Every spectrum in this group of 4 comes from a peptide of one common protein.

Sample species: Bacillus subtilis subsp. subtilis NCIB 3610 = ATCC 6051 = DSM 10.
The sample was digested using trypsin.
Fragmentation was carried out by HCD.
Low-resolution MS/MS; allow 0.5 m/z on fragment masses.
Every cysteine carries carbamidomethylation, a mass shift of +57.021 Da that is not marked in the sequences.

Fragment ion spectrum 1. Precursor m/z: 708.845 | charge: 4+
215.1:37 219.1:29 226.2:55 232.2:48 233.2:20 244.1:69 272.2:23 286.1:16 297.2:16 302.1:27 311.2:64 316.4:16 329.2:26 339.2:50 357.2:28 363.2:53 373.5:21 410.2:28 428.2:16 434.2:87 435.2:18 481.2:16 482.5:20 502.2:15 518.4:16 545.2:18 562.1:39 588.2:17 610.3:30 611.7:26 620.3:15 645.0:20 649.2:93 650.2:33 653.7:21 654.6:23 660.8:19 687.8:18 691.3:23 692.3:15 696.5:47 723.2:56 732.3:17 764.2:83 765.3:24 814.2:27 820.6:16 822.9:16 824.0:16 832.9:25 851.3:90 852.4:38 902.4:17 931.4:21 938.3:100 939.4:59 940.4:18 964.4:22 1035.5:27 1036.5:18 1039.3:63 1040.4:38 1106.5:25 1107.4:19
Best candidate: AATIAAEDILHDIGAISMTSSDSQAMGR (very high, 99%)
Peak annotations: 232.2 y2 | 244.1 b3 | 329.2 a4 | 339.2 b4-H2O | 357.2 b4 | 363.2 y3 | 410.2 b5-H2O | 428.2 b5 | 434.2 y4 | 435.2 y4 iso1 | 481.2 b6-H2O | 545.2 y5-NH3 | 562.1 y5 | 610.3 b7-H2O | 649.2 y6 | 650.2 y6 iso1 | 696.5 b14²⁺ | 732.3 b15²⁺ | 764.2 y7 | 765.3 y7 iso1 | 822.9 b17-H2O²⁺ | 851.3 y8 | 852.4 y8 iso1 | 938.3 y9 | 939.4 y9 iso1 | 1035.5 b21²⁺ | 1039.3 y10 | 1040.4 y10 iso1 | 1106.5 b11 | 1107.4 b11 iso1

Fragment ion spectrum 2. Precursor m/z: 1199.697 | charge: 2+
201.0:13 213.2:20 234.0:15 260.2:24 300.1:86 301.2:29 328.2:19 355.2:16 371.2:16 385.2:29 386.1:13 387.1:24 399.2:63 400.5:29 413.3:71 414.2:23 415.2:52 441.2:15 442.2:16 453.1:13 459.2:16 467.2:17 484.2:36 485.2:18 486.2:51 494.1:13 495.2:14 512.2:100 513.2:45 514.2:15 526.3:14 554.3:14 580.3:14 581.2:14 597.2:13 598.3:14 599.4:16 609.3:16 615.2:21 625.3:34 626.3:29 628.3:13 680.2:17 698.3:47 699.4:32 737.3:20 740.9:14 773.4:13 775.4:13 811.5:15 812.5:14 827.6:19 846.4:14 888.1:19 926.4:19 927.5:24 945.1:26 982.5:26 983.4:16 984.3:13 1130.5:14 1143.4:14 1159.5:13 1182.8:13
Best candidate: LADLVLWDPVFFGVKPELVLK (very high, 99%)
Peak annotations: 260.2 y2 | 300.1 b3 | 385.2 a4 | 413.3 b4 | 414.2 b4 iso1 | 484.2 a5 | 512.2 b5 | 513.2 b5 iso1 | 625.3 b6 | 698.3 y6 | 811.5 b7 | 926.4 b8 | 982.5 y9 | 983.4 y9 iso1

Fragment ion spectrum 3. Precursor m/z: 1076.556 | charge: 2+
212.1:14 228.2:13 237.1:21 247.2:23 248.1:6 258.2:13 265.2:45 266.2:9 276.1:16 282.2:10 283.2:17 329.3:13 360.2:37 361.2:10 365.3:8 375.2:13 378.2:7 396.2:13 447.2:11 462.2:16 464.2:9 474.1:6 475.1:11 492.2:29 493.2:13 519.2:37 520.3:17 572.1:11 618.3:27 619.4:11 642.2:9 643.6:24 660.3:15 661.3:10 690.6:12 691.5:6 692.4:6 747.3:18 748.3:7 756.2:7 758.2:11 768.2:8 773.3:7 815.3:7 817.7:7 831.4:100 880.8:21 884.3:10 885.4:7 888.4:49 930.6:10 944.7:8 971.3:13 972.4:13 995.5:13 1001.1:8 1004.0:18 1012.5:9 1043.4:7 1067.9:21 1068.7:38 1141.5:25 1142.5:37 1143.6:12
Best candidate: YTINPAITHGLSHEVGSVEK (very high, 99%)
Peak annotations: 237.1 a2 | 265.2 b2 | 276.1 y2 | 360.2 b3-H2O | 361.2 b3-H2O iso1 | 375.2 y3 | 378.2 b3 | 462.2 y4 | 464.2 a4 | 474.1 b4-H2O | 492.2 b4 | 519.2 y5 | 520.3 y5 iso1 | 618.3 y6 | 619.4 y6 iso1 | 642.2 b6-H2O | 660.3 b6 | 690.6 y13²⁺ | 747.3 y7 | 748.3 y7 iso1 | 756.2 b7-NH3 | 773.3 b7 | 831.4 y16²⁺ | 884.3 y8 | 885.4 y8 iso1 | 888.4 y17²⁺ | 944.7 y18²⁺ | 971.3 y9 | 1141.5 y11

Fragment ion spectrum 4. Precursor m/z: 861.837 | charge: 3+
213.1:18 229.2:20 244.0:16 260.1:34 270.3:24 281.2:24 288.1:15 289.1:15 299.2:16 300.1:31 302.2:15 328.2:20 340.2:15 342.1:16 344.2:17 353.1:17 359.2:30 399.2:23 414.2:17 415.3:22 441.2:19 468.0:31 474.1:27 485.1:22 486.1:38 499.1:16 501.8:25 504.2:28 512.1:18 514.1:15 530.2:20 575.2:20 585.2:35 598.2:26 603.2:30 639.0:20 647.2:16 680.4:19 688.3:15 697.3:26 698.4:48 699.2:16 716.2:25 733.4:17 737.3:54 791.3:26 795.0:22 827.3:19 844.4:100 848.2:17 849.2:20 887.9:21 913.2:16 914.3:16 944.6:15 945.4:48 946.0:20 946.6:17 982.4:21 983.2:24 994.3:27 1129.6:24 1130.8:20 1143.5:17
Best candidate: GKLADLVLWDPVFFGVKPELVLK (very high, 99%)
Peak annotations: 260.1 y2 | 281.2 b3-H2O | 299.2 b3 | 300.1 b6²⁺ | 342.1 y3-NH3 or a4 | 359.2 y3 | 485.1 b5 | 598.2 b6 | 639.0 y11²⁺ | 680.4 y6-H2O or b7-NH3 | 688.3 y12²⁺ | 697.3 b7 | 698.4 y6 | 699.2 y6 iso1 | 737.3 y13²⁺ | 887.9 y15²⁺ | 982.4 y9 | 1129.6 y10 | 1130.8 y10 iso1

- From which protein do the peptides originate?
  Urease subunit alpha (ureC, P77837).

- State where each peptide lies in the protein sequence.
  AATIAAEDILHDIGAISMTSSDSQAMGR (342-369), YTINPAITHGLSHEVGSVEK (409-428), GKLADLVLWDPVFFGVKPELVLK (429-451), LADLVLWDPVFFGVKPELVLK (431-451).

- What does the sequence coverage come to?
  Coverage 12% (71/569 residues).